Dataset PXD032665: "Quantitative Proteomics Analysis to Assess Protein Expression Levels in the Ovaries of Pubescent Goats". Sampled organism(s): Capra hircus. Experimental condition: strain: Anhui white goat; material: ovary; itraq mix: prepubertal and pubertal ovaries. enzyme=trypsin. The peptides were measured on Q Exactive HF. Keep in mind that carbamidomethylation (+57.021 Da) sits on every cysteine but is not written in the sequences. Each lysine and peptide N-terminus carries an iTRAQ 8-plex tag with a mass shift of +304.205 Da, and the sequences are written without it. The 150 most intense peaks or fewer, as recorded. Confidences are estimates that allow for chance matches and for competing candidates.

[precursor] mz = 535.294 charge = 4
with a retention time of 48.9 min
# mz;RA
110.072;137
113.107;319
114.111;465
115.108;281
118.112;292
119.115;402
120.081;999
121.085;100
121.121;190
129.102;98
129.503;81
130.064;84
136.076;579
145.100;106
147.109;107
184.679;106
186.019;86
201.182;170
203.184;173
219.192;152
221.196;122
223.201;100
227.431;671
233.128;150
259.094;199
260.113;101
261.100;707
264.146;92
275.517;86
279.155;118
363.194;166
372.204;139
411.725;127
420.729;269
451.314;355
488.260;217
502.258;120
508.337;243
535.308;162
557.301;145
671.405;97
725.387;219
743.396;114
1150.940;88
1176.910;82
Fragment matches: imm H 110.072; reporter ion 113.107; reporter ion 114.111; reporter ion 115.108; reporter ion 118.112; reporter ion 119.115; reporter ion 121.121; imm Y 136.076; b2²⁺ 279.155; b4-H2O²⁺ 363.194; b4²⁺ 372.204; b5-H2O²⁺ 411.725; b5²⁺ 420.729; y1 451.314; b6²⁺ 502.258; y2 508.337; b2 557.301; y3 671.405; b4-H2O 725.387; b4 743.396
ID: HDVSPYFGLFYGK
Posterior probability: 99%
Not ruled out: -
Elemental formula: C89[13C]14H148N22[15N]2O25
Monoisotopic mass: 2137.1458 Da
Precursor neutral mass: 2137.147 Da
Order taken from the database: H1-D2, V3-S4, F7-F10